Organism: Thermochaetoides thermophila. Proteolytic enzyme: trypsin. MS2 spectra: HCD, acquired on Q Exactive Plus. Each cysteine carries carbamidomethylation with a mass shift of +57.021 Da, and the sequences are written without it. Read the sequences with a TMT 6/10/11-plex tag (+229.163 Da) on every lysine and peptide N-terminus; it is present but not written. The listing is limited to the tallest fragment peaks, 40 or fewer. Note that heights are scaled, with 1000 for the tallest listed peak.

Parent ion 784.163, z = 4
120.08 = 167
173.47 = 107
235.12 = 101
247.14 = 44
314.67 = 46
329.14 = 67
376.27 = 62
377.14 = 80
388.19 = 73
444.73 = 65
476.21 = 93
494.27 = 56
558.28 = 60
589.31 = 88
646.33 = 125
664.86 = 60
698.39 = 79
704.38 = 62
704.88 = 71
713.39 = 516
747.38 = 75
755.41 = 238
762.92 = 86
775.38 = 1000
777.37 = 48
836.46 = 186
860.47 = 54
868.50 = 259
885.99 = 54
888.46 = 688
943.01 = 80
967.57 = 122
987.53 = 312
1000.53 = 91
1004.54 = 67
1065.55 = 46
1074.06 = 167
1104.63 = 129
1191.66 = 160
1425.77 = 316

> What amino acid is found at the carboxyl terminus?
It is arginine (R).

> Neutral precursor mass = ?
Taking the proton mass 1.00728 off the m/z and then multiplying by 4 gives 3132.623 Da.

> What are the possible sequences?
GSNTGELVFDNVFVPHSHVLGPVNGGVR (0.99)

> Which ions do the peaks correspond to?
698.39 = y7, 755.41 = y8, 868.50 = y9, 967.57 = y10, 1104.63 = y11, 1191.66 = y12, 664.86 = y13++, 1425.77 = y14, 713.39 = y14++, 762.92 = y15++, 836.46 = y16++, 885.99 = y17++, 943.01 = y18++, 1000.53 = y19++, 1074.06 = y20++, 589.31 = b4, 646.33 = b5, 775.38 = b6, 888.46 = b7, 987.53 = b8, 704.38 = y14-H2O++, 1065.55 = y20-NH3++, 747.38 = a6, 860.47 = a7, 235.12 = internal PH, 247.14 = internal VF, 329.14 = internal DNV, 377.14 = internal FDN, 476.21 = internal VFDN, 558.28 = internal PHSHV, 120.08 = imm F, 704.88 = y14-H2O++ isotope

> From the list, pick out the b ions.
b4, b5, b6, b7 and b8.

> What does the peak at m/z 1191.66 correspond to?
Peak m/z 1191.66 -> y12: the last 12 residues (SHVLGPVNGGVR), charge 1+.